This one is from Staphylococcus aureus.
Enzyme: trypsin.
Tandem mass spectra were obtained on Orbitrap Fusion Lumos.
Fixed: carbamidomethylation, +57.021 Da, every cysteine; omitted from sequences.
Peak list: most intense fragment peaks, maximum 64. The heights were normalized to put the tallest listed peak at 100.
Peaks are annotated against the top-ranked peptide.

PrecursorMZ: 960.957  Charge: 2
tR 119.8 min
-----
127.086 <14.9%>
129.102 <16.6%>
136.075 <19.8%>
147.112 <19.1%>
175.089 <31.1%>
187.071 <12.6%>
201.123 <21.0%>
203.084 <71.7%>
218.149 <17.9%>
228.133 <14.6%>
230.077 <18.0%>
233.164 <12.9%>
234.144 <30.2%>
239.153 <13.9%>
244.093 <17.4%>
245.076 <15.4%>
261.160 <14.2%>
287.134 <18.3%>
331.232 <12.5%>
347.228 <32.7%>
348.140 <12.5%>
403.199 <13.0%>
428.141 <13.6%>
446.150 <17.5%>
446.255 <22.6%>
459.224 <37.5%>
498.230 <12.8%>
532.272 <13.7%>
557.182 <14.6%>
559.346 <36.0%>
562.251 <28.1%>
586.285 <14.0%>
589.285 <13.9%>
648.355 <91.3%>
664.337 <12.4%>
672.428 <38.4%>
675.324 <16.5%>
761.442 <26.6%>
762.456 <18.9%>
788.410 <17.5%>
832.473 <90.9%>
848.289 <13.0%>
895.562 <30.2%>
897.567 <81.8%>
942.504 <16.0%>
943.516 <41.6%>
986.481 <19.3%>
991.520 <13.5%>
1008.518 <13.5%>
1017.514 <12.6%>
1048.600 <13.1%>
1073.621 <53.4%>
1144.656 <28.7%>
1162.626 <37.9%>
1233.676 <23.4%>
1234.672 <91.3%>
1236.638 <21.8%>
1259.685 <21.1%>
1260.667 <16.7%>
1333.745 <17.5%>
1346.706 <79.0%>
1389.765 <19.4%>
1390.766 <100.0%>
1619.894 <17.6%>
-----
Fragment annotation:
| m/z | ion |
|---|---|
| 147.112 | y1 |
| 234.144 | y2 |
| 347.228 | y3 |
| 648.355 | y6 |
| 761.442 | y7 |
| 832.473 | y8 |
| 1073.621 | y10 |
| 1144.656 | y11 |
| 1259.685 | y12 |
| 1346.706 | y13 |
| 187.071 | b2 |
| 244.093 | b3 |
| 446.150 | b5 |
| 848.289 | b9 |
| 129.102 | y1-H2O |
| 943.516 | y9-NH3 |
| 428.141 | b5-H2O |
| 557.182 | b6-H2O |
Proposed peptide: ADGSDESDAIQAISDVLSK
Probability: 99%
Monoisotopic mass: 1919.8960 Da | Bond coverage: 13 of 18 | Neutral mass: 1919.899 Da | Specificity: one end was not made by the enzyme | Residues the ladder does not order: A1-D2, S4-D5, I10-Q11, S14-V16